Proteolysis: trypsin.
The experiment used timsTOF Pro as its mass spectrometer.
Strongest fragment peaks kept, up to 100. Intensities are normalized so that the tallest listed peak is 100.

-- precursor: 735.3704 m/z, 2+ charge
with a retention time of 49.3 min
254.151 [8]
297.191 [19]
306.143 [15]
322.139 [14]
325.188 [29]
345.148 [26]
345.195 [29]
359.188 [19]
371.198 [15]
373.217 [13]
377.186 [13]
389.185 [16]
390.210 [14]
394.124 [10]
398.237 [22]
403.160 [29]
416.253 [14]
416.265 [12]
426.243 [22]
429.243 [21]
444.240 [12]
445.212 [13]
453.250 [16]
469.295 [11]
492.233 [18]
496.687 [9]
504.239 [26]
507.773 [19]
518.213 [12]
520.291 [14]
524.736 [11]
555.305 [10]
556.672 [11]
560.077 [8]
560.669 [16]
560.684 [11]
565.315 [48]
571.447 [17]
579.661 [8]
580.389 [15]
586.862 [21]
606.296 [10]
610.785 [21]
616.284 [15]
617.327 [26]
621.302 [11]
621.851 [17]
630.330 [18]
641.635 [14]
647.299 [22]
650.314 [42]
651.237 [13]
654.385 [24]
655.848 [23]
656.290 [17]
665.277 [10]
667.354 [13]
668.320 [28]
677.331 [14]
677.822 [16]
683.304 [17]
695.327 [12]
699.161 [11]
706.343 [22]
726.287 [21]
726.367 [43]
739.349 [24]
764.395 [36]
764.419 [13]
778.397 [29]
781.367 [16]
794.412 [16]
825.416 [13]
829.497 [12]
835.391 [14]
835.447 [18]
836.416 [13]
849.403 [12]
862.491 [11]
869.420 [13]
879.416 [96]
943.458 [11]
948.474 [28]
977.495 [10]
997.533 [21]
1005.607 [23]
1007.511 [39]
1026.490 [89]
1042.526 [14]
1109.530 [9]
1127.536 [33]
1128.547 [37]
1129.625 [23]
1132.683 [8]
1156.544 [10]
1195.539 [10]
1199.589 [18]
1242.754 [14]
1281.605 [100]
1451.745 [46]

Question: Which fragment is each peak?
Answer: 254.151: b3-18; 325.188: b4-18; 371.198: y3-18; 416.253: a5; 444.240: b5; 504.239: y4; 617.327: y5; 650.314: y11^2+; 706.343: b7; 726.367: prec-18^2+; 764.395: y6; 835.391: b8-18; 879.416: y7; 948.474: b9-18; 1026.490: y8; 1109.530: y9-18; 1127.536: y9; 1128.547: y9 13C; 1281.605: y11-18

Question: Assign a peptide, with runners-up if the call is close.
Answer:
#1 VATATFDFLDVDR, very high

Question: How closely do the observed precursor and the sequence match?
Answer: Since the calculated m/z is 735.3672, the error works out to +4.4 ppm.

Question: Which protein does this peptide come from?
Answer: TonB-dependent receptor (CCNA_00185, A0A0H3C662), residues 164 to 176.

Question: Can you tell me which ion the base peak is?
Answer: m/z 1281.605 corresponds to y11-18, i.e. the last 11 residues (TATFDFLDVDR), charge 1+ after loss of water.

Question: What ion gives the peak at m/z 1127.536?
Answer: m/z 1127.536 is identified as y9, representing the last 9 residues (TFDFLDVDR), charge 1+.